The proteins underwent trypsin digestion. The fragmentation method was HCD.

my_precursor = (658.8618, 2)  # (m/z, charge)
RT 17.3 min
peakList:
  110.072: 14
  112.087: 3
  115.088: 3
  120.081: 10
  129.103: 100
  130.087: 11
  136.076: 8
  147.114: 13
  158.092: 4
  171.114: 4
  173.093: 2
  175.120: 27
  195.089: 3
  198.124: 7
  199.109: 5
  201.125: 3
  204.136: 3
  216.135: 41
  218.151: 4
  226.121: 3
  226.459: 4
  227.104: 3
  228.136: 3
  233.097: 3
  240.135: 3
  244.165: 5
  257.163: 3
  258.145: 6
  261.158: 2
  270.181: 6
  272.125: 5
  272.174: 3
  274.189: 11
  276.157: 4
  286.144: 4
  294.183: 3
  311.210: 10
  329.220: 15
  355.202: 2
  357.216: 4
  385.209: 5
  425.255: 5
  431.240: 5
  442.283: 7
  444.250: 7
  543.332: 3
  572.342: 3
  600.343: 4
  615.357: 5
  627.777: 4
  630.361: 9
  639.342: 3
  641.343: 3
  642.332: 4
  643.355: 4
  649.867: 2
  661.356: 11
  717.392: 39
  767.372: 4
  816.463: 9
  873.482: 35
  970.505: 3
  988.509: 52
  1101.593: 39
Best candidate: SKIDGVSSTPAVR (confidence 0.99)
Modified residues: none
Formula: C55H97N17O20
Calculated mass: 1315.7096 Da
Error: -0.4 ppm
Bond coverage: 11 of 12
Observed mass: 1315.709 Da
Order taken from the database: P10-A11
Annotation: 112.087 R-NH3 immonium | 158.092 y1-NH3 | 171.114 internal AV | 175.120 y1 | 198.124 b2-H2O | 199.109 b2-NH3 | 216.135 b2 | 257.163 y2-NH3 | 272.125 internal DGV | 274.189 y2 | 286.144 internal IDG | 311.210 b3-H2O | 329.220 b3 | 357.216 internal KID | 385.209 internal IDGV | 425.255 y4-NH3 | 442.283 y4 | 444.250 b4 | 543.332 y5 | 572.342 a6 | 600.343 b6 | 615.357 y12^2 | 630.361 y6 | 649.867 prec-H2O^2 | 717.392 y7 | 816.463 y8 | 873.482 y9 | 970.505 y10-H2O | 988.509 y10 | 1101.593 y11